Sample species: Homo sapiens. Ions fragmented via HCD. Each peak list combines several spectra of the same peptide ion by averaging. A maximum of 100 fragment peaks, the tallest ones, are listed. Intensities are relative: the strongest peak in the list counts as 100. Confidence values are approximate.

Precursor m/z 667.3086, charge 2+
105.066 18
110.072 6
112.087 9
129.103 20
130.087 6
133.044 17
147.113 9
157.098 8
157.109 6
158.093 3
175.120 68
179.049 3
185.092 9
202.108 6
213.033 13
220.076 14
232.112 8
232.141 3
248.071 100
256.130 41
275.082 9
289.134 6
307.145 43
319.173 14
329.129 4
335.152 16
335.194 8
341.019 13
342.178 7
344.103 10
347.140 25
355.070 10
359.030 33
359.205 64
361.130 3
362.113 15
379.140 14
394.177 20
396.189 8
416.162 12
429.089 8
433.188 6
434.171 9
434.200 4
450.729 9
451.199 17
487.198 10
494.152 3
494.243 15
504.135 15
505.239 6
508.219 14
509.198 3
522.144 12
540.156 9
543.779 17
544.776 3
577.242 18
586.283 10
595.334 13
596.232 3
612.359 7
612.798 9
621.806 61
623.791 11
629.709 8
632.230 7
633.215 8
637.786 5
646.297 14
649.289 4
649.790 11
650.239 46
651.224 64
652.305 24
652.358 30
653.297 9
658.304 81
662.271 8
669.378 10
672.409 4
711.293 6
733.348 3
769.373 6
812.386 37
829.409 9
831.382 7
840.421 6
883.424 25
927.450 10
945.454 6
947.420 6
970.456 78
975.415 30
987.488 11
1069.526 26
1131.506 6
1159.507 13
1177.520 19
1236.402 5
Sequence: SC(+57.02)VSAC(+57.02)GPRPSR [high]
Elemental formula: C51H88N20O18S2; Monoisotopic mass: 1332.6027 Da; Matched intensity: 49%; Bond coverage: 9 of 11; From protein: Keratin, type II cuticular Hb3 (KRT83, P78385); Location: 18-29; Order taken from the database: P8-R9, P10-S11
Labelled peaks: 112.087 -> imm. R-NH3 | 133.044 -> imm. C(cam) | 157.098 -> int PS-CO | 157.109 -> y1-H2O | 158.093 -> y1-NH3 | 175.120 -> y1 | 185.092 -> int PS | 220.076 -> a2 | 248.071 -> b2 | 329.129 -> b3-H2O | 335.194 -> y6++ | 342.178 -> y3-NH3 | 347.140 -> b3 | 359.205 -> y3 | 416.162 -> b4-H2O | 434.171 -> b4 | 450.729 -> y8++ | 487.198 -> b5-H2O | 494.243 -> y9++ | 543.779 -> y10++ | 595.334 -> y5-NH3 | 612.359 -> y5 | 623.791 -> y11++ | 652.358 -> y6-NH3 | 658.304 -> p-H2O++ | 669.378 -> y6 | 812.386 -> y7-NH3 | 829.409 -> y7 | 883.424 -> y8-NH3 | 947.420 -> a9 | 970.456 -> y9-NH3 | 975.415 -> b9 | 987.488 -> y9 | 1069.526 -> y10-NH3 | 1131.506 -> a11 | 1159.507 -> b11